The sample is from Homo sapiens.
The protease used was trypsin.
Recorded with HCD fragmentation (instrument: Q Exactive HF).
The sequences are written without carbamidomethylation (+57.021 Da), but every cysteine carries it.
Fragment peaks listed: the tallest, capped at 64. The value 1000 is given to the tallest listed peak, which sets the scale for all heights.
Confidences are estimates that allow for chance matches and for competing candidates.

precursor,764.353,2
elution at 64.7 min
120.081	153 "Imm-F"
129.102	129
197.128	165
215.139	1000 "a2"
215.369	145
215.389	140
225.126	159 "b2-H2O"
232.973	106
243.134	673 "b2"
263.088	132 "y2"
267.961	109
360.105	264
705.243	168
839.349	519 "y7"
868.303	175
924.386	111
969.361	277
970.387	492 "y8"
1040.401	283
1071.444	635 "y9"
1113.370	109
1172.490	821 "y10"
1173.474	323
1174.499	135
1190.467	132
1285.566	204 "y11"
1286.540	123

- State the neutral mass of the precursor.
  1526.691 Da, from (m/z − 1.00728) × 2.

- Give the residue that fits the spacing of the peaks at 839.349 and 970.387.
  The match is methionine (M): gap 131.038, residue mass 131.040.

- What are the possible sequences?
  ELLTTMGDRFTDE, firm

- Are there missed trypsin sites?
  Number missed: 1, directly after R9.

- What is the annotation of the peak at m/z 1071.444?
  Identity of m/z 1071.444: y9 - the last 9 residues (TMGDRFTDE), charge 1+.